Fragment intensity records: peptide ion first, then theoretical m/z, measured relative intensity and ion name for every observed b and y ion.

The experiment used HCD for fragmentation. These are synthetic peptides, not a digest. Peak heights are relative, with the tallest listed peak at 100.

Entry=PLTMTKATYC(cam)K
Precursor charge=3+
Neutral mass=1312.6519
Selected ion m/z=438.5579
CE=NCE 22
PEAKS
  (147.113, 3) "y1"
  (211.144, 16) "b2"
  (286.131, 1) "y4^2+"
  (307.143, 4) "y2"
  (312.192, 5) "b3"
  (321.649, 3) "y5^2+"
  (336.691, 1) "b6^2+"
  (372.210, 4) "b7^2+"
  (385.697, 3) "y6^2+"
  (422.733, 1) "b8^2+"
  (436.221, 5) "y7^2+"
  (443.232, 3) "b4"
  (470.207, 8) "y3"
  (501.741, 8) "y8^2+"
  (504.265, 1) "b9^2+"
  (544.280, 5) "b5"
  (552.265, 100) "y9^2+"
  (571.254, 16) "y4"
  (608.807, 53) "y10^2+"
  (642.292, 23) "y5"
  (672.375, 3) "b6"
  (770.387, 3) "y6"
  (871.434, 5) "y7"
  (1002.475, 1) "y8"

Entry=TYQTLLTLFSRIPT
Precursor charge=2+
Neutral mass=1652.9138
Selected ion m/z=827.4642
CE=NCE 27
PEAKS
  (217.118, 100) "y2"
  (265.118, 12) "b2"
  (330.202, 6) "y3"
  (393.177, 20) "b3"
  (486.303, 8) "y4"
  (494.225, 19) "b4"
  (573.336, 23) "y5"
  (607.309, 19) "b5"
  (662.867, 8) "b11^2+"
  (720.393, 80) "b6"
  (720.404, 80) "y6"
  (821.440, 11) "b7"
  (833.488, 86) "y7"
  (934.524, 84) "b8"
  (934.536, 84) "y8"
  (1047.620, 63) "y9"
  (1160.704, 15) "y10"
  (1261.751, 20) "y11"
  (1324.726, 19) "b11"
  (1437.810, 65) "b12"

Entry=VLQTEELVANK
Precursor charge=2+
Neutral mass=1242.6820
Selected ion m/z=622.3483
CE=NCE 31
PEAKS
  (147.113, 84) "y1"
  (213.160, 84) "b2"
  (261.156, 42) "y2"
  (332.193, 67) "y3"
  (341.218, 27) "b3"
  (431.261, 26) "y4"
  (516.272, 29) "y9^2+"
  (544.345, 28) "y5"
  (673.388, 24) "y6"
  (802.430, 24) "y7"
  (903.478, 100) "y8"
  (1031.537, 71) "y9"

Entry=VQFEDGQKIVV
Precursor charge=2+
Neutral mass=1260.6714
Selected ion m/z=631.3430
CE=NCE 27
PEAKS
  (118.086, 8) "y1"
  (217.155, 32) "y2"
  (228.134, 100) "b2"
  (330.239, 1) "y3"
  (375.203, 13) "b3"
  (458.334, 9) "y4"
  (466.727, 13) "b8^2+"
  (504.245, 6) "b4"
  (517.779, 1) "y9^2+"
  (523.269, 20) "b9^2+"
  (572.803, 13) "b10^2+"
  (581.809, 2) "y10^2+"
  (586.392, 1) "y5"
  (619.272, 6) "b5"
  (643.414, 8) "y6"
  (676.294, 3) "b6"
  (758.441, 13) "y7"
  (804.352, 23) "b7"
  (887.483, 16) "y8"
  (932.447, 34) "b8"
  (1034.552, 77) "y9"
  (1045.531, 52) "b9"
  (1144.600, 7) "b10"
  (1162.610, 2) "y10"

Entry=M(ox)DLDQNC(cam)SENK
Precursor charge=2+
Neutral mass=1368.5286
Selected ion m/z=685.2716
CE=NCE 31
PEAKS
  (147.113, 10) "y1"
  (261.156, 31) "y2"
  (263.070, 87) "b2"
  (376.154, 52) "b3"
  (376.156, 52) "y6^2+"
  (390.198, 8) "y3"
  (477.230, 28) "y4"
  (491.181, 22) "b4"
  (619.239, 8) "b5"
  (637.261, 26) "y5"
  (733.282, 7) "b6"
  (751.304, 48) "y6"
  (879.362, 36) "y7"
  (893.313, 4) "b7"
  (994.389, 100) "y8"
  (1107.474, 39) "y9"
  (1222.500, 15) "y10"